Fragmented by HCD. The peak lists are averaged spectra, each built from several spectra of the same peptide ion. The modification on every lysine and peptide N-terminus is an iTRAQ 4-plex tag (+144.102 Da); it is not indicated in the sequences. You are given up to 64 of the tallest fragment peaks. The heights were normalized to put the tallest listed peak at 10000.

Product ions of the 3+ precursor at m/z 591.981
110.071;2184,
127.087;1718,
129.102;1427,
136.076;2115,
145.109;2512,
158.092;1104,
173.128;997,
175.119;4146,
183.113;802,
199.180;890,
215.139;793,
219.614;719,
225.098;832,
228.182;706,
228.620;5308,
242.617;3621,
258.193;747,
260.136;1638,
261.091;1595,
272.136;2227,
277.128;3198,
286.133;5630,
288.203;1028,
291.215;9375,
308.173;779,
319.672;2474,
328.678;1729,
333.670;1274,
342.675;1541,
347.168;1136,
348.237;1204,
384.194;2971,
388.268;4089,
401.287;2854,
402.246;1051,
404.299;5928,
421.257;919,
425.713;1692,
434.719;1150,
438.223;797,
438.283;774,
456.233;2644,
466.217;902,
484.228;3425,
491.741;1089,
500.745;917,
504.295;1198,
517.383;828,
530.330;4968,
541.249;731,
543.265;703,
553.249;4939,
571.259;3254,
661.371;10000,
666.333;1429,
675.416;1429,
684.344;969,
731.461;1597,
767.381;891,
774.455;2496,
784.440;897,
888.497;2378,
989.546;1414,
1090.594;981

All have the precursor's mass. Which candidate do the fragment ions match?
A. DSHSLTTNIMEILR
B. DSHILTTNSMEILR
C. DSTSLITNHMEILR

Answer: A

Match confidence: 0.99
Interpreted peaks: 110.071 (immonium H) | 145.109 (cleaved tag) | 158.092 (y1-NH3) | 175.119 (y1) | 215.139 (LT internal) | 225.098 (SH internal) | 242.617 (b3++) | 260.136 (b1) | 261.091 (ME internal) | 277.128 (b4-H2O++) | 286.133 (b4++) | 288.203 (y2) | 333.670 (b5-H2O++) | 342.675 (b5++) | 347.168 (b2) | 384.194 (b6-H2O++) | 401.287 (y3) | 434.719 (b7-H2O++) | 456.233 (a3) | 466.217 (b3-H2O) | 484.228 (b3) | 491.741 (b8-H2O++) | 500.745 (b8++) | 530.330 (y4) | 543.265 (a4) | 553.249 (b4-H2O) | 571.259 (b4) | 661.371 (y5) | 666.333 (b5-H2O) | 684.344 (b5) | 767.381 (b6-H2O) | 774.455 (y6) | 888.497 (y7) | 989.546 (y8) | 1090.594 (y9)